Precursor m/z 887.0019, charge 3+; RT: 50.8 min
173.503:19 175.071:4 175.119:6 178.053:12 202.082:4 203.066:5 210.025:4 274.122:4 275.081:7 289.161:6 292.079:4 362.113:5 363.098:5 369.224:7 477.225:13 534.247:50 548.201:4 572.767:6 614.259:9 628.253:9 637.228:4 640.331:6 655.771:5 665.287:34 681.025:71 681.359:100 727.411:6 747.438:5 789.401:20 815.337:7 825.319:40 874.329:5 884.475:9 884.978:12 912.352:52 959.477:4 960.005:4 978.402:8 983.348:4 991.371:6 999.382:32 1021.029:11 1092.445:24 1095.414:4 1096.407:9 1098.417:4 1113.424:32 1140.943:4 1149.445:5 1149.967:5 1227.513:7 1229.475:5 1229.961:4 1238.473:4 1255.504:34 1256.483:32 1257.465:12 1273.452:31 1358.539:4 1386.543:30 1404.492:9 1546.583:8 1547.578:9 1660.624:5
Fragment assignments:
175.071 a2+
175.119 y1+
202.082 int. NS
203.066 b2+
275.081 int. C[+57.0215]N
289.161 y2+
292.079 int. MC[+57.0215]
362.113 int. C[+57.0215]NS
363.098 b3+
477.225 y4+
534.247 y5+
628.253 b10++
637.228 y11++
665.287 y6+
815.337 b7+
825.319 y7+
874.329 b14++
912.352 y8+
978.402 b8+
991.371 y16++
999.382 y9+
1092.445 b9+
1095.414 y10-H2O+
1096.407 y10-NH3+
1113.424 y10+
1227.513 a10+
1238.473 b10-NH3+
1255.504 b10+
1273.452 y11+
1386.543 b11+
1404.492 y12+
1546.583 b12+
1547.578 b12+ 13C
1660.624 b13+
Plausible peptides:
1) SDC[+57.0215]TTIHYNYMC[+57.0215]NSSC[+57.0215]MGGMNR (99%)
PTMs: carbamidomethylation on C3, carbamidomethylation on C12 and carbamidomethylation on C16
Calculated monoisotopic mass: 2657.9848 Da
Precursor mass error: -0.4 ppm
Intensity explained: 56%
Bond coverage: 17 of 21
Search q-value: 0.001
Observed mass: 2657.984 Da

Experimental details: Species: Homo sapiens. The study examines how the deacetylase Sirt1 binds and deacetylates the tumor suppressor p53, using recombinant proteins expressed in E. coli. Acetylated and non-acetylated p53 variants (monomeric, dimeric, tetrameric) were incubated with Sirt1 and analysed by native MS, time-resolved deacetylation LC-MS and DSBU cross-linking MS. Sample conditions: material: recombinant acetylated p53 with Sirt1; genotype: p53 wild type (tetrameric), acetylated by p300; treatment: Sirt1 deacetylation with NAD+; time: 0 min after Sirt1 addition; extract: ArgC digest. Fragmentation method: HCD.